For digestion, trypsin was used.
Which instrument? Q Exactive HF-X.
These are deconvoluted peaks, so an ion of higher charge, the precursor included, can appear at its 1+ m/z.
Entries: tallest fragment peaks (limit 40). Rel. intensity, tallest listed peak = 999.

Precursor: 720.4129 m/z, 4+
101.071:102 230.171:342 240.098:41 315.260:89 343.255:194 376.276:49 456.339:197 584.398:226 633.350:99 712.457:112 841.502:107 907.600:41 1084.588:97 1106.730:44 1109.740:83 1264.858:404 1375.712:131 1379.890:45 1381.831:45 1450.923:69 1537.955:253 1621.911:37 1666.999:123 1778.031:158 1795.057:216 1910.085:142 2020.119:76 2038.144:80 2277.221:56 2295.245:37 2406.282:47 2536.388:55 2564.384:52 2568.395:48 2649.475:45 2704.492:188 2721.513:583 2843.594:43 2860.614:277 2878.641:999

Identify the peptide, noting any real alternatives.
[TMT6plex]-IIQQEQDQESADK[TMT6plex]SSK[TMT6plex]K[TMT6plex] [99%]

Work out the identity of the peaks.
y1 at 376.276 | y4 at 907.600 | y5 at 1264.858 | y6 at 1379.890 | y7 at 1450.923 | y8 at 1537.955 | y9 at 1666.999 | y10 at 1795.057 | y11 at 1910.085 | y12 at 2038.144 | y14 at 2295.245 | y16 at 2536.388 | b1 at 343.255 | b2 at 456.339 | b3 at 584.398 | b4 at 712.457 | b5 at 841.502 | b7 at 1084.588 | y10-NH3 at 1778.031 | y12-H2O at 2020.119 | y14-H2O at 2277.221 | y15-NH3 at 2406.282 | a1 at 315.260 | p at 2878.641 | imm Q at 101.071 | whole tag at 230.171

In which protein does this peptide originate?
Centriole and centriolar satellite protein OFD1 (OFD1, O75665), residues 964 to 980.

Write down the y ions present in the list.
y1, y4, y5, y6, y7, y8, y9, y10, y11, y12, y14 and y16.